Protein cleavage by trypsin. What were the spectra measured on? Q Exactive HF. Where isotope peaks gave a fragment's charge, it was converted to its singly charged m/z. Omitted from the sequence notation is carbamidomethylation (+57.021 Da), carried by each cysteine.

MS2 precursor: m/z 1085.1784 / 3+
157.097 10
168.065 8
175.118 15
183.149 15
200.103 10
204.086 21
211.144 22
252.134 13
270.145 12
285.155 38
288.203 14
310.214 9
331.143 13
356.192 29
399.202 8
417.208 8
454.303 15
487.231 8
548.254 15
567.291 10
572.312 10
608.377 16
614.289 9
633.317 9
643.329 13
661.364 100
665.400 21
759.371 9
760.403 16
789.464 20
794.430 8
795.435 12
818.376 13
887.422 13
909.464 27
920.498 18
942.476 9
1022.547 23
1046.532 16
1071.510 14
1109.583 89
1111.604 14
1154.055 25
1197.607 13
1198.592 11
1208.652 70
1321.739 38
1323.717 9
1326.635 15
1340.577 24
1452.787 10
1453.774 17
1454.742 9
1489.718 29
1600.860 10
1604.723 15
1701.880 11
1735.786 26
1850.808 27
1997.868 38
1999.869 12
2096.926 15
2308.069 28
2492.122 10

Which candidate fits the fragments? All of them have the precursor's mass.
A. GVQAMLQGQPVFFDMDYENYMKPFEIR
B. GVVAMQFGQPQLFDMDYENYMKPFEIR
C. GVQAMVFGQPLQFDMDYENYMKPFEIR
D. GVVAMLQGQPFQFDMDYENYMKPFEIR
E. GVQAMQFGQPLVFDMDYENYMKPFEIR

GVQAMQFGQPLVFDMDYENYMKPFEIR, listed as E.

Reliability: 0.99
Peak annotations: 661.364 = y5, 1997.868 = y15, 285.155 = b3, 1489.718 = y11, 356.192 = b4, 1850.808 = y14, 1735.786 = y13, 1154.055 = y18(2+), 789.464 = y6, 920.498 = y7, 2096.926 = y16, 1604.723 = y12, 1326.635 = y10, 175.118 = y1, 288.203 = y2, 331.143 = QAM internal, 1197.607 = y9, 2492.122 = y20, 157.097 = b2, 310.214 = PLV internal, 487.231 = b5